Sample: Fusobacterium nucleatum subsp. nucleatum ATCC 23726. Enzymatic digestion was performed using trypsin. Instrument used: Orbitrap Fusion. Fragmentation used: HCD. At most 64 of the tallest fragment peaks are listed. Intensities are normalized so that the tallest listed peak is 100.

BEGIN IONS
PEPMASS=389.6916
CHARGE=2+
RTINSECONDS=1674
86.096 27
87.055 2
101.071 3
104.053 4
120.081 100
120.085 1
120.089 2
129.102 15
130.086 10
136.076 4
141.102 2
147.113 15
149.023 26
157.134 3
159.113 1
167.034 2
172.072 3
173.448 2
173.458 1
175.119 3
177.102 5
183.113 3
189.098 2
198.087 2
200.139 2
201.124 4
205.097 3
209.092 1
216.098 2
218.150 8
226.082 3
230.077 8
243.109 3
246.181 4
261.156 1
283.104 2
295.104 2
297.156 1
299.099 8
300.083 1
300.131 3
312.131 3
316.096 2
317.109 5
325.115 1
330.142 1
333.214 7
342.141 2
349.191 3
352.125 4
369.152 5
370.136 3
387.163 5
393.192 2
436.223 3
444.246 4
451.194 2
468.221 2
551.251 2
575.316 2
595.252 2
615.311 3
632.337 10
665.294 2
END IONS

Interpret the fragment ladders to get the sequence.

A neutral mass of 777.369 Da follows from the precursor at m/z 389.6916 with charge 2+.

The y ions, taken from the C-terminus, build up from water plus a proton (19.018):
y1 147.113: +128.095 = K
y2 218.150: +71.037 = A
y3 349.191: +131.041 = M
y4 436.223: +87.032 = S
y5 551.251: +115.028 = D
y6 665.294: +114.043 = N
Interval from the last y ion to the full peptide (MH+): 113.08 = L/I

With a calculated mass of 777.369 Da, INDSMAK is the matched peptide. Caveat: nothing in these steps tells L from I.

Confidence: 0.99
Peak annotations: imm L/I 86.096, imm N 87.055, imm M 104.053, y1-H2O 129.102, y1-NH3 130.086, y1 147.113, a2 200.139, y2-NH3 201.124, y2 218.150, internal NDS-H2O 299.099, internal NDS 317.109, y3 349.191, y4 436.223, y5 551.251, y6 665.294